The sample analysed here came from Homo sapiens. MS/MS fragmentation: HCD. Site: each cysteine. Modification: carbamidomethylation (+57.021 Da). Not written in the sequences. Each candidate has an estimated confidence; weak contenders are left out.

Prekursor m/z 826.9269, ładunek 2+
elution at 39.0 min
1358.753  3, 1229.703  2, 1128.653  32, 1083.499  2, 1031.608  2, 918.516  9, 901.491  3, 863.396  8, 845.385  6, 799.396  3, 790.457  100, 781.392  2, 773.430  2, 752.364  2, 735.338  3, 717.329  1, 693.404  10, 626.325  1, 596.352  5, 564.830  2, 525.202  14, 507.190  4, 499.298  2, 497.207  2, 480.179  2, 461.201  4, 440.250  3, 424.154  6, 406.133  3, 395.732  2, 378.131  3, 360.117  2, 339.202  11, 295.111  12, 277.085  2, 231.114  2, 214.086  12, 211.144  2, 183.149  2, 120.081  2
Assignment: FM(ox)ETPLQPPPPVQR (high, 99%)
PTMs: oxidation on M2; Molecular formula: C75H117N19O21S; Calculated mass: 1651.8392 Da; Matched intensity: 91%; Order not shown by the fragments: F1-M2, P11-R14
Annotation:
ion	m/z
y4+	499.298
y5+	596.352
y6+	693.404
y7+	790.457
y7++	395.732
y8+	918.516
y9+	1031.608
y10+	1128.653
y10++	564.830
y11+	1229.703
y12+	1358.753
b2+	295.111
b3+	424.154
b4+	525.202
b6+	735.338
b7+	863.396
y7-NH3+	773.430
y8-NH3+	901.491
b2-CH4SO+	231.114
b4-CH4SO+	461.201
b4-H2O+	507.190
b6-H2O+	717.329
b7-CH4SO+	799.396
b7-H2O+	845.385
a4+	497.207
internal PL-CO	183.149
internal PL	211.144
internal M(ox)E	277.085
internal PLQ	339.202
internal M(ox)ET	378.131
internal TPLQ	440.250
immonium F	120.081